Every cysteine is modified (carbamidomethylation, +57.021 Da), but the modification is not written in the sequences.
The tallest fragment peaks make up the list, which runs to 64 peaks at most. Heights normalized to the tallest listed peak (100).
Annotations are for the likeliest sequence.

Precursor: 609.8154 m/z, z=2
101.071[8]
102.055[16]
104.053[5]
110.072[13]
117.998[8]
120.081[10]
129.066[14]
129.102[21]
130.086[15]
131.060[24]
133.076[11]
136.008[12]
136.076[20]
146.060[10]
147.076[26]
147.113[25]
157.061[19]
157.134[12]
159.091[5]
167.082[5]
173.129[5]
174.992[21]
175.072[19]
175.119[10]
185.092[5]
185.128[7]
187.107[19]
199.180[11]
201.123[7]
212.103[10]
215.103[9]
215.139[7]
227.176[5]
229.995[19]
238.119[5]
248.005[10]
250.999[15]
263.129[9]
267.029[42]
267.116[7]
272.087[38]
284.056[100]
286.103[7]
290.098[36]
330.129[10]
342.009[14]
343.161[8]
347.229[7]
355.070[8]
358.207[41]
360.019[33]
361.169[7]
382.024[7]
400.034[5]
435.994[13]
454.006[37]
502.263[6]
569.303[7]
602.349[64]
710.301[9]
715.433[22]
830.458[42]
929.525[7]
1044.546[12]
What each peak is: y1 +K 147.113 | y3 +SL 347.229 | y6 +PSA 602.349 | y7 +L 715.433 | y8 +D 830.458 | y9 +V 929.525 | y10 +D 1044.546 | b2 +SS 175.072 | b3 +D 290.098 | y1-H2O 129.102 | y1-NH3 130.086 | b2-H2O 157.061 | b3-H2O 272.087 | a2 147.076 | DVD internal 330.129 | PSAS internal 343.161
Top candidate: SSDVDLPSASLK
Match confidence: 0.99
PTMs: none
Chemical formula: C51H87N13O21
Monoisotopic mass: 1217.6139 Da
Precursor mass error: +1.9 ppm
Matched intensity: 35%
Backbone bonds with an ion: 7 of 11
Protein: AHNAK nucleoprotein (ahnak, F1QZ50)
Location: 6008-6019
Species: Danio rerio
Measured neutral mass: 1217.616 Da
Residues whose order the peaks leave open: P7-A9, S10-L11

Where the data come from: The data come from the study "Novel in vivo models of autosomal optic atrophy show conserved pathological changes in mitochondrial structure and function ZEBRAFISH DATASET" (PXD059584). Sample species: Danio rerio. Sample details: material: larval heads. The digestion used trypsin. The peptides were measured on Q Exactive. Peaks come from MaxQuant's processed lists, in which most multiply charged fragments are given as 1+.